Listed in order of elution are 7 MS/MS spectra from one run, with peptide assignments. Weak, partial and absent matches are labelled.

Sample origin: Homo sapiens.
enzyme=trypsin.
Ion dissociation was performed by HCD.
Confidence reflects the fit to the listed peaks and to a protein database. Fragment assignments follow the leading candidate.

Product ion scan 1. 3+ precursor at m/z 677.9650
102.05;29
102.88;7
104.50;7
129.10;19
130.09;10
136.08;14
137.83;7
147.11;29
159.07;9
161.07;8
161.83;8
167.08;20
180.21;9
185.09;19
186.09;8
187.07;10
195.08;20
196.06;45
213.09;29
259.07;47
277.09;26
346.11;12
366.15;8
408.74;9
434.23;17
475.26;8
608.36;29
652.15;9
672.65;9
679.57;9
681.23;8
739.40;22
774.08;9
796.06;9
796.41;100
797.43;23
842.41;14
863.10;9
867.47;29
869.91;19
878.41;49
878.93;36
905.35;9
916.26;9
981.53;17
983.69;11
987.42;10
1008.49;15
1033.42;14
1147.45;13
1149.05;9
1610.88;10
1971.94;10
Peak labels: 147.11 y1, 608.36 y5, 739.40 y6, 796.41 y7, 867.47 y8, 434.23 y8^2, 878.41 y16^2, 277.09 b2, 129.10 y1-18, 130.09 y1-17, 869.91 y16-17^2, 213.09 b2-64, 259.07 b2-18, 346.11 b3-18, 1147.45 b10-18, 102.05 a1
Candidates, best first:
- EM[Oxidation]SNC[Carbamidomethyl]RAGENAGMGRFTK [0.90]
Bonds covered: 6 of 17

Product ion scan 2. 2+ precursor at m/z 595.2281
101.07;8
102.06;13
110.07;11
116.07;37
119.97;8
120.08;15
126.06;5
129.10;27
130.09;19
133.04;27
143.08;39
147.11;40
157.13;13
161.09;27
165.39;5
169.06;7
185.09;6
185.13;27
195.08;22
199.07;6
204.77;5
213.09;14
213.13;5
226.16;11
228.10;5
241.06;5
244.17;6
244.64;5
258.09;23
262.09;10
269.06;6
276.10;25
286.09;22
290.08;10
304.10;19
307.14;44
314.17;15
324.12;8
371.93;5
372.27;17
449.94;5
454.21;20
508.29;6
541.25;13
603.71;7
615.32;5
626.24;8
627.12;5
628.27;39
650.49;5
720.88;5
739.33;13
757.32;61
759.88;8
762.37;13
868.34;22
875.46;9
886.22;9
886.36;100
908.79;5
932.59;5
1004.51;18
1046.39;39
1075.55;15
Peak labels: 147.11 y1, 307.14 y2, 454.21 y3, 628.27 y5, 757.32 y6, 886.36 y7, 1046.39 y8, 304.10 b2, 129.10 y1-18, 130.09 y1-17, 868.34 y7-18, 286.09 b2-18, 116.07 a1, 276.10 a2, 102.06 imm(E), 120.08 imm(F), 133.04 imm(C(cam))
Candidates, best first:
- [Acetyl]-TC[Carbamidomethyl]EESSFC[Carbamidomethyl]K [0.99]
Bonds covered: 7 of 8

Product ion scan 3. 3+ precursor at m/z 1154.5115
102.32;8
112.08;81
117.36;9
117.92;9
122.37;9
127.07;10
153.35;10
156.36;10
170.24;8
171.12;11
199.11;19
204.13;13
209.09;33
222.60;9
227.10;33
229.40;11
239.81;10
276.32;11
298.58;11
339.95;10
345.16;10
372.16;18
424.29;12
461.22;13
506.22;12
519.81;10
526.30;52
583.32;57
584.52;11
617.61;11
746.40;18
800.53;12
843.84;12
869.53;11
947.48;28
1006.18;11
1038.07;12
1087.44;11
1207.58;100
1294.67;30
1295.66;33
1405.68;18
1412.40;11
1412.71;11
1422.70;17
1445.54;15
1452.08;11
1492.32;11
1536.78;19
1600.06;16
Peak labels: 204.13 y2, 526.30 y5, 583.32 y6, 1207.58 y11, 227.10 b2, 209.09 b2-18, 372.16 b3-18, 112.08 a1, 199.11 a2
Candidates, best first:
- [Acetyl]-PSYGSGYQSHQGQQQSYNQSPYSNYGPPQGK [0.60]

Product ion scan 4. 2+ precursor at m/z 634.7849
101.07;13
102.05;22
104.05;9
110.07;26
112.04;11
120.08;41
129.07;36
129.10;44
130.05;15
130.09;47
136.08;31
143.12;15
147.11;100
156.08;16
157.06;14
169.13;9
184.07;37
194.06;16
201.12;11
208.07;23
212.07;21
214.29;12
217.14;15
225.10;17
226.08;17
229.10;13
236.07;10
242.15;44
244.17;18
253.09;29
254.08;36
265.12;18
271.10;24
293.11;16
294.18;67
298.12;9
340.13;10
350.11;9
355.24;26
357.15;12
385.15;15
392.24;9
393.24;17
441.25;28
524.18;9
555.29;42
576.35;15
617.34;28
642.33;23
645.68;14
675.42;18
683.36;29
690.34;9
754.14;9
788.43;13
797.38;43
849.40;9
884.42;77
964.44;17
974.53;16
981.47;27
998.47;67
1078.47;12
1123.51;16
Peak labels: 147.11 y1, 294.18 y2, 441.25 y3, 555.29 y4, 797.38 y6, 884.42 y7, 998.47 y8, 157.06 b1, 271.10 b2, 385.15 b3, 129.10 y1-18, 130.09 y1-17, 253.09 b2-18, 254.08 b2-17, 129.07 a1, 357.15 a3, 101.07 imm(Q), 120.08 imm(F)
Candidates, best first:
- [Acetyl]-NNNSNQNFFK [0.99]
Bonds covered: 8 of 9

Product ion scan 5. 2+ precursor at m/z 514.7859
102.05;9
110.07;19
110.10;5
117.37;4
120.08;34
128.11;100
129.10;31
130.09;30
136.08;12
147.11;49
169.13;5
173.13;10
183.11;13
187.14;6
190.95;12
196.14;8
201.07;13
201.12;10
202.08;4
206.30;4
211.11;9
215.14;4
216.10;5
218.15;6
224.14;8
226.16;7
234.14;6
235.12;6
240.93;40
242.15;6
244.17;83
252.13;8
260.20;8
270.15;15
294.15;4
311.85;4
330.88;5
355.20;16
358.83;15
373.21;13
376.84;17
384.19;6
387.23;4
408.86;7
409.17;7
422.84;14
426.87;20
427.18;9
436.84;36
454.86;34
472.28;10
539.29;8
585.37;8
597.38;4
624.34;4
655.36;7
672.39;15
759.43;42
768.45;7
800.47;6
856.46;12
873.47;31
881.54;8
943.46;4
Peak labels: 147.11 y1, 244.17 y2, 373.21 y3, 472.28 y4, 672.39 y6, 759.43 y7, 873.47 y8, 270.15 b2, 129.10 y1-18, 130.09 y1-17, 226.16 y2-18, 355.20 y3-18, 655.36 y6-17, 252.13 b2-18, 427.18 b4-17, 128.11 a1, 242.15 a2, 173.13 int(SI-28), 183.11 int(SI-18), 201.12 int(SI), 202.08 int(NS), 102.05 imm(E)
Candidates, best first:
- [Acetyl]-LNSSIVEPK [0.99]
Bonds covered: 7 of 8

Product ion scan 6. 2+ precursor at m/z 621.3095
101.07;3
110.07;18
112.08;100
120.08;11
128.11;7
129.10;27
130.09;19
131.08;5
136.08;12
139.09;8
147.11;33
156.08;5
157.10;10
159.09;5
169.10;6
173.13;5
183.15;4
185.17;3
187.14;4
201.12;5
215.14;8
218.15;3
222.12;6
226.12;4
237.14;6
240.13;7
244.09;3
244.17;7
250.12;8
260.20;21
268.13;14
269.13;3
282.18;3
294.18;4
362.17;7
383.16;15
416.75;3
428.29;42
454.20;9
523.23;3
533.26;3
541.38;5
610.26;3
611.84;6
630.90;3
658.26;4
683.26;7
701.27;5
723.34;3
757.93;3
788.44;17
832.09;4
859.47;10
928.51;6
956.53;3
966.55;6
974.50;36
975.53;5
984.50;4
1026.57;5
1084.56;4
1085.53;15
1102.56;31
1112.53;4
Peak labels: 147.11 y1, 260.20 y2, 428.29 y4, 541.38 y5, 788.44 y7, 859.47 y8, 974.50 y9, 1102.56 y10, 268.13 b2, 383.16 b3, 454.20 b4, 129.10 y1-18, 130.09 y1-17, 1084.56 y10-18, 1085.53 y10-17, 250.12 b2-18, 112.08 a1, 240.13 a2, 169.10 int(PA), 244.09 int(QD), 282.18 int(LPA), 101.07 imm(Q)
Candidates, best first:
- [Acetyl]-PQDASC[Carbamidomethyl]LPALK [0.99]
Bonds covered: 8 of 10

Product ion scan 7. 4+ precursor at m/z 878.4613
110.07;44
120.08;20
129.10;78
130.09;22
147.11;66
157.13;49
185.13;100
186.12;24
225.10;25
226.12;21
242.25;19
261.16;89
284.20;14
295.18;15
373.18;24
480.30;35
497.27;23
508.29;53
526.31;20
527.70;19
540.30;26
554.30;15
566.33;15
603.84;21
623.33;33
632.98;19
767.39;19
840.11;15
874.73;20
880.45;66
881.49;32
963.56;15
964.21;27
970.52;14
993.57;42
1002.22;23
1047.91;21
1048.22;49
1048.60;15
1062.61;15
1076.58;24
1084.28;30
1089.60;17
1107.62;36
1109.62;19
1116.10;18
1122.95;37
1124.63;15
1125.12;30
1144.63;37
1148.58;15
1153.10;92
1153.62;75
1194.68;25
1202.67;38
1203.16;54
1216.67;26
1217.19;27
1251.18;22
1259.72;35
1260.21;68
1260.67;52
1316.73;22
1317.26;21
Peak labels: 147.11 y1, 261.16 y2, 540.30 y9^2, 1153.10 y20^2, 840.11 y22^3, 185.13 b2, 284.20 b3, 508.29 b5, 880.45 b9, 497.27 b10^2, 554.30 b11^2, 603.84 b12^2, 129.10 y1-18, 130.09 y1-17, 373.18 y3-17, 623.33 b13-18^2, 157.13 a2, 110.07 imm(H)
Candidates, best first:
- ALVSHN[Deamidated]GSLINVGSLLQRAEQQDSGRLYLENK [0.90]
Bonds covered: 10 of 31